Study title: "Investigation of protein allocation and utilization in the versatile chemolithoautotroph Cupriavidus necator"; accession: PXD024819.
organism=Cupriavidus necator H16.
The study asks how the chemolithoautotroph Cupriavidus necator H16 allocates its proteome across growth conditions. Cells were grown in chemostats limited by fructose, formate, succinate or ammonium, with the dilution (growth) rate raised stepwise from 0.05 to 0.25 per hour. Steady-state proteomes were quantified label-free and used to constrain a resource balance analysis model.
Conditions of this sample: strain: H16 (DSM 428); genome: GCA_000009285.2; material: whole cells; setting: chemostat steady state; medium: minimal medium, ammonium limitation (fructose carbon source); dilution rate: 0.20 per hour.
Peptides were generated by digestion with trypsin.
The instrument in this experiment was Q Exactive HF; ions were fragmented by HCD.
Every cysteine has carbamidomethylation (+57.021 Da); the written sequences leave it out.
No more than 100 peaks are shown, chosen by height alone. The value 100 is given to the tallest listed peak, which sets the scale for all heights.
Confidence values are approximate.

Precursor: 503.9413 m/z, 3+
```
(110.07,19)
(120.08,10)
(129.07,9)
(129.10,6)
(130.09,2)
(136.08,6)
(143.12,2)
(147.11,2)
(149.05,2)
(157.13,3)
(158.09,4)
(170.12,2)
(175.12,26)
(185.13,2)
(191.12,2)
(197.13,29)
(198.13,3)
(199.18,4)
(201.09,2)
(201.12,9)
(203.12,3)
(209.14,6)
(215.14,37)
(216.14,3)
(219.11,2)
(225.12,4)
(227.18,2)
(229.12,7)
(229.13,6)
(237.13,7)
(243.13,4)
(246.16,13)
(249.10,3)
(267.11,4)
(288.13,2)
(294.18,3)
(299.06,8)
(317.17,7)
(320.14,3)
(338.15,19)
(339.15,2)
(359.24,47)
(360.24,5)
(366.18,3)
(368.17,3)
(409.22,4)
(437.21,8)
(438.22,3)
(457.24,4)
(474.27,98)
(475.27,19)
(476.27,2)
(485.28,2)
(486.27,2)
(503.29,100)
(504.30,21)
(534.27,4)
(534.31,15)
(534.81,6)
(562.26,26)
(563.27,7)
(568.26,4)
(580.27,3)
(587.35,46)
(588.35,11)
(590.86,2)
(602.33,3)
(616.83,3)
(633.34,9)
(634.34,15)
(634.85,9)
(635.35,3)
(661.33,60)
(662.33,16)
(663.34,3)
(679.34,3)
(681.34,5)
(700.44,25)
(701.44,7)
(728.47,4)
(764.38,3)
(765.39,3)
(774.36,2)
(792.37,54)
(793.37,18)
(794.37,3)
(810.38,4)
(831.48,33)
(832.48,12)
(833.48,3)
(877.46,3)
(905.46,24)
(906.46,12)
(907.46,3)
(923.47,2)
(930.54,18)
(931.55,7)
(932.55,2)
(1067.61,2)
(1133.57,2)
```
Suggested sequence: EIAEHVMLIDLAR (high, 99%)
Molecular formula: C66H112N18O20S
Error: -0.0 ppm
Intensity explained: 75%
Bonds covered: 10 of 12
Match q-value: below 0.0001
From protein: Anthranilate synthase component 1 (trpE, Q0K6I3)
Location: 342-354
Species: Cupriavidus necator
Neutral mass: 1508.802 Da
Order taken from the database: E1-I2, A3-E4
Annotated peaks:
y(4) 474.27
b(6)-18 661.33
b(7)-18 792.37
y(3) 359.24
y(5) 587.35
a(2) 215.14
y(7) 831.48
y(1) 175.12
b(5)-18 562.26
y(6) 700.44
b(8)-18 905.46
AEH internal 338.15
imm H 110.07
y(4) M+1 475.27
b(7)-18 M+1 793.37
y(8) 930.54
b(6)-18 M+1 662.33
y(9)^2 534.31
y(11)^2 634.34
y(2) 246.16
b(8)-18 M+1 906.46
y(7) M+1 832.48
y(5) M+1 588.35
y(11)^2 M+1 634.85
ID-28 internal 201.12
AEHV internal 437.21
ID internal 229.12
y(8) M+1 931.55
y(6) M+1 701.44
HV internal 237.13
b(5)-18 M+1 563.27
y(2)-17 229.13
y(9)^2 M+1 534.81
HV-28 internal 209.14
y(3) M+1 360.24
LI-28 internal 199.18
EH internal 267.11
b(7) 810.38
b(2)-18 225.12
b(2) 243.13
y(1)-17 158.09
y(4)-17 457.24
b(6) 679.34
b(6)-18 M+2 663.34
EH-18 internal 249.10
y(11)^2 M+2 635.35
IA-28 internal 157.13
y(7) M+2 833.48
a(2) M+1 216.14
b(8)-18 M+2 907.46
AEH-18 internal 320.14
HVM internal 368.17
b(7)-18 M+2 794.37
b(5) 580.27
y(5)^2 294.18
AEHV internal M+1 438.22
EHV internal 366.18
y(4) M+2 476.27
b(10)-18 1133.57
AEH internal M+1 339.15
IA internal 185.13
y(9) 1067.61
AE internal 201.09
y(8) M+2 932.55
b(8) 923.47
LI internal 227.18